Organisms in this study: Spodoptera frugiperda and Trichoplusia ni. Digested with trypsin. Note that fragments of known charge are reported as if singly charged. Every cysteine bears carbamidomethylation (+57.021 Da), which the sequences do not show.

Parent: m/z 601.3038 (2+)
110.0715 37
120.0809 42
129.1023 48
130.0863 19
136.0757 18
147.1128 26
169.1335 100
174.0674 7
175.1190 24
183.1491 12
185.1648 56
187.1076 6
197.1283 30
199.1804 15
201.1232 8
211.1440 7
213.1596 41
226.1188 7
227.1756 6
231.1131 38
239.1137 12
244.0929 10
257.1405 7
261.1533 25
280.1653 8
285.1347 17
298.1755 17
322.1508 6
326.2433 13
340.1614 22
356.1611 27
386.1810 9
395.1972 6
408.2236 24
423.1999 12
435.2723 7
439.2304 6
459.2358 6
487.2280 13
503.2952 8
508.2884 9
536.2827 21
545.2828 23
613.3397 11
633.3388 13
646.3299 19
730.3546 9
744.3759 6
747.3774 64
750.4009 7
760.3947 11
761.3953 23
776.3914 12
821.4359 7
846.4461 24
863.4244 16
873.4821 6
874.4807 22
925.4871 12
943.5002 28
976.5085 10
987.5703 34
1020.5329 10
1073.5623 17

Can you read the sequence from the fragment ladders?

For precursor m/z 601.3038 and charge 2+: neutral mass 1200.593 Da.

The y ladder begins at 19.018 (water plus a proton) and is read from the C-terminus:
y1 147.1128: +128.0950 = K
y2 261.1533: +114.0405 = N
y3 408.2236: +147.0703 = F
y4 545.2828: +137.0592 = H
y5 646.3299: +101.0471 = T
y6 747.3774: +101.0475 = T
y7 846.4461: +99.0687 = V
y8 943.5002: +97.0541 = P
From the final y ion to the full peptide (MH+): 258.10 = tentatively E + E

From these steps alone: {258.10}PVTTHFNK.

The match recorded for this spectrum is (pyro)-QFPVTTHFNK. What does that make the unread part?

Gap 258.10 -> (pyro)-QF (258.100)
Whole peptide: calculated 1200.593 Da, measured 1200.593.

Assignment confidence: almost certain, 99%
Peak labels: 110.0715 imm H | 120.0809 imm F | 129.1023 y1-18 | 130.0863 y1-17 | 147.1128 y1 | 231.1131 a2 | 261.1533 y2 | 280.1653 int. PVT-18 | 298.1755 int. PVT | 322.1508 int. TTH-18 | 340.1614 int. TTH | 356.1611 b3 | 386.1810 int. THF | 408.2236 y3 | 439.2304 int. VTTH | 487.2280 int. TTHF | 536.2827 int. PVTTH | 545.2828 y4 | 646.3299 y5 | 730.3546 y6-17 | 747.3774 y6 | 846.4461 y7 | 925.4871 y8-18 | 943.5002 y8